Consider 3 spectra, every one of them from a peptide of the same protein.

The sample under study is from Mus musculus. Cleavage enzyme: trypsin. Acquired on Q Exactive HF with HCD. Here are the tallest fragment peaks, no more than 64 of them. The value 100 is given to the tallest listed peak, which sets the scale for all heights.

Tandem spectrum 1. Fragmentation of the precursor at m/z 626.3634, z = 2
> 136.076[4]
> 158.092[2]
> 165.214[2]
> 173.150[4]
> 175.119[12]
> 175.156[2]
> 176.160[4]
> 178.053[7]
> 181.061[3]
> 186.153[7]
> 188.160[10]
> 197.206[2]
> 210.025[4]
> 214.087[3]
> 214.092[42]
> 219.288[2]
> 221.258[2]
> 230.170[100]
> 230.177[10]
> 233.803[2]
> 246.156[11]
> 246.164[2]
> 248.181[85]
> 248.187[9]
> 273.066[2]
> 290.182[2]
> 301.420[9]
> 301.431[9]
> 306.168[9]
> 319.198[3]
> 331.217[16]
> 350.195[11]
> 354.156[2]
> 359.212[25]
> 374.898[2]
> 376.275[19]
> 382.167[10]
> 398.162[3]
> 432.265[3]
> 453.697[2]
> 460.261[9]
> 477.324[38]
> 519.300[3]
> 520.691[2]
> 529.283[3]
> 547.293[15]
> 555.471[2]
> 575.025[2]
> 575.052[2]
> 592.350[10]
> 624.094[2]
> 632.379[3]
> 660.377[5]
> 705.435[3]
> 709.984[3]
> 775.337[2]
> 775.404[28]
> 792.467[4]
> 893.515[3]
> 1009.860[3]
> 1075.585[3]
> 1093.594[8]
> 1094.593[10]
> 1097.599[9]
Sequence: [TMT6plex]-ETSLDTK[TMT6plex]
Conf.: almost certain, 99%
Other candidates: none
Peak labels: 376.28 = y1 +K[TMT6plex]; 477.32 = y2 +T; 592.35 = y3 +D; 705.44 = y4 +L; 792.47 = y5 +S; 893.52 = y6 +T; 359.21 = b1 +[TMT6plex]-E; 460.26 = b2 +T; 547.29 = b3 +S; 660.38 = b4 +L; 775.40 = b5 +D; 529.28 = b3-H2O; 331.22 = a1; 432.27 = a2; 519.30 = a3; 632.38 = a4; 230.17 = cleaved tag

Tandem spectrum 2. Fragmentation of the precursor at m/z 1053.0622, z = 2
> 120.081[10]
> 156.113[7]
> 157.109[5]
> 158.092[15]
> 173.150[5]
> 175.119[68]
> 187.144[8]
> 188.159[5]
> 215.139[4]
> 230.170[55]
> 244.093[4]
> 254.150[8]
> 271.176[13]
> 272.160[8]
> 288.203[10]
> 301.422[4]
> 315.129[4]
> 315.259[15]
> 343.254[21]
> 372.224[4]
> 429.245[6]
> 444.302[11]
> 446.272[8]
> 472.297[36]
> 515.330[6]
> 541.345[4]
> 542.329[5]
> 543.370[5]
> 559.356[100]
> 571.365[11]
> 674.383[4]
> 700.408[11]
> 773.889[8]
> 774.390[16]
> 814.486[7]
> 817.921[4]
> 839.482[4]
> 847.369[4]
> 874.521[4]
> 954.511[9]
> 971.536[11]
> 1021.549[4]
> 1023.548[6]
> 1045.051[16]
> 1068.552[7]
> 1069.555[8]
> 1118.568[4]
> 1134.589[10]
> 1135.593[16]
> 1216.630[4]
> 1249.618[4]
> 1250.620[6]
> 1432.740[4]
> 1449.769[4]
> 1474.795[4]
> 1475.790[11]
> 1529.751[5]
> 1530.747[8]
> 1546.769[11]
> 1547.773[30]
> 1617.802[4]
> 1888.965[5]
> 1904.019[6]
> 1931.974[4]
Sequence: [TMT6plex]-LEVERDNFAQDLGTLR
Conf.: almost certain, 99%
Other candidates: none
Peak labels: 175.12 = y1 +R; 288.20 = y2 +L; 446.27 = y4 +GT; 559.36 = y5 +L; 674.38 = y6 +D; 1134.59 = y10; 1249.62 = y11 +D; 343.25 = b1 +[TMT6plex]-L; 472.30 = b2 +E; 571.37 = b3 +V; 700.41 = b4 +E; 971.54 = b6 +RD; 1546.77 = b11; 773.89 = b11^2; 157.11 = y1-H2O; 158.09 = y1-NH3; 271.18 = y2-NH3; 372.22 = y3-NH3; 429.25 = y4-NH3; 541.35 = y5-H2O; 542.33 = y5-NH3; 839.48 = b5-NH3; 954.51 = b6-NH3; 1068.55 = b7-NH3; 1529.75 = b11-NH3; 315.26 = a1; 444.30 = a2; 543.37 = a3; 187.14 = int(TL-CO); 215.14 = int(TL); 244.09 = int(QD); 254.15 = int(LGT-H2O); 272.16 = int(LGT); 315.13 = int(AQD); 120.08 = immonium F; 230.17 = cleaved tag; 1069.56 = b7-NH3 M+1; 1250.62 = y11 M+1; 1530.75 = b11-NH3 M+1

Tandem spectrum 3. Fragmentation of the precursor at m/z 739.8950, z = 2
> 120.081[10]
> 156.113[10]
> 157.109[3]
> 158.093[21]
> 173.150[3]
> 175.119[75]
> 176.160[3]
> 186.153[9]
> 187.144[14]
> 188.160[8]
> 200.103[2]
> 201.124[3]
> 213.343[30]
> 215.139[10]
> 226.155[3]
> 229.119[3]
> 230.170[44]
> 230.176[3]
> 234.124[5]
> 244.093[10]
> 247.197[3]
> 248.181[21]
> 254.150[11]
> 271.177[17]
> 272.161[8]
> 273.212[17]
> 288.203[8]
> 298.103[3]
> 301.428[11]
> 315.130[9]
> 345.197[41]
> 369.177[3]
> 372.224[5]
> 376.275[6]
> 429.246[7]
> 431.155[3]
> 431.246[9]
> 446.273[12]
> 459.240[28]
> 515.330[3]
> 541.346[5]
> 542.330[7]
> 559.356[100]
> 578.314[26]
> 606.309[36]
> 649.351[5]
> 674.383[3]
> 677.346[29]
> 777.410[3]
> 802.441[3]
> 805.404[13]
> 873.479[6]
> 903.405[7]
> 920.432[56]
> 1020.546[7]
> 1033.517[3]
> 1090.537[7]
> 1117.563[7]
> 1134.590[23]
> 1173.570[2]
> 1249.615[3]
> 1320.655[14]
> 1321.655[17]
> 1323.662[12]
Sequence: [TMT6plex]-DNFAQDLGTLR
Conf.: almost certain, 99%
Other candidates: none
Peak labels: 175.12 = y1 +R; 288.20 = y2 +L; 446.27 = y4 +GT; 559.36 = y5 +L; 674.38 = y6 +D; 802.44 = y7 +Q; 873.48 = y8 +A; 1020.55 = y9 +F; 1134.59 = y10 +N; 345.20 = b1 +[TMT6plex]-D; 459.24 = b2 +N; 606.31 = b3 +F; 677.35 = b4 +A; 805.40 = b5 +Q; 920.43 = b6 +D; 1033.52 = b7 +L; 1090.54 = b8 +G; 157.11 = y1-H2O; 158.09 = y1-NH3; 271.18 = y2-NH3; 372.22 = y3-NH3; 429.25 = y4-NH3; 541.35 = y5-H2O; 542.33 = y5-NH3; 1117.56 = y10-NH3; 903.41 = b6-NH3; 1173.57 = b9-H2O; 431.25 = a2; 578.31 = a3; 649.35 = a4; 777.41 = a5; 187.14 = int(TL-CO); 200.10 = int(AQ); 201.12 = int(DL-CO); 215.14 = int(TL); 229.12 = int(DL); 244.09 = int(QD); 254.15 = int(LGT-H2O); 272.16 = int(LGT); 315.13 = int(AQD); 120.08 = immonium F; 230.17 = cleaved tag

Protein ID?
Glial fibrillary acidic protein (Gfap, P03995).

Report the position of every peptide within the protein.
LEVERDNFAQDLGTLR (134-149), DNFAQDLGTLR (139-149), ETSLDTK (388-394).

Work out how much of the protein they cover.
The protein has 430 residues and they cover 23 of them (5%).